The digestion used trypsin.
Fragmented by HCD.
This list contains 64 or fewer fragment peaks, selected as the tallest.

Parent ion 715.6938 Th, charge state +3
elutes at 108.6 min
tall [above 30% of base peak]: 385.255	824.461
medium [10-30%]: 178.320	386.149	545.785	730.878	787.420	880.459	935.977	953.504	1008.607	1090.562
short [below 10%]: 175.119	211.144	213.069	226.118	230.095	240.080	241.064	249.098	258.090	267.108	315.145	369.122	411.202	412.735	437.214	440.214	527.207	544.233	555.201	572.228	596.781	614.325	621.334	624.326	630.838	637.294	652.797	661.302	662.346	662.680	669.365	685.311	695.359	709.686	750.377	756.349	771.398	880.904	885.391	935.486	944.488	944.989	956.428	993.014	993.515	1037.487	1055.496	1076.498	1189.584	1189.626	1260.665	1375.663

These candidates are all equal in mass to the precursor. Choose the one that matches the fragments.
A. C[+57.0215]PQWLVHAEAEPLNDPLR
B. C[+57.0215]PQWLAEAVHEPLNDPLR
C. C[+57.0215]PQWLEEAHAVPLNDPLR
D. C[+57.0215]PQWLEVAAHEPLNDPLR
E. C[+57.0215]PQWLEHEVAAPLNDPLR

B
b and y ions matched in the spectrum: 18 for A, 28 for B, 16 for C, 21 for D and 16 for E.

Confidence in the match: high, 99%
Fragment ions: y1 (175.119); internal PL (211.144); internal PQ (226.118); a2 (230.095); b2-H2O (240.080); internal HE-H2O (249.098); b2 (258.090); internal HE (267.108); internal QW (315.145); b3-NH3 (369.122); y3 (385.255); b3 (386.149); y7++ (412.735); internal EAVH (437.214); internal PLND (440.214); a4 (544.233); y9++ (545.785); b4-NH3 (555.201); b4 (572.228); b10++ (596.781); y5 (614.325); y11++ (630.838); b11++ (661.302); y17+++ (662.346); y17+++ 13C (662.680); b5 (685.311); y12++ (695.359); p-H2O+++ (709.686); y13++ (730.878); b6 (756.349); y14++ (787.420); y7 (824.461); y15++ (880.459); b15++ (880.904); b7 (885.391); y8-H2O (935.486); y16-NH3++ (935.977); y16++ (944.488); y16++ 13C (944.989); y8 (953.504); b8 (956.428); y17++ (993.014); y17++ 13C (993.515); b9-H2O (1037.487); b9 (1055.496); y9 (1090.562); y10 (1189.626); y11 (1260.665)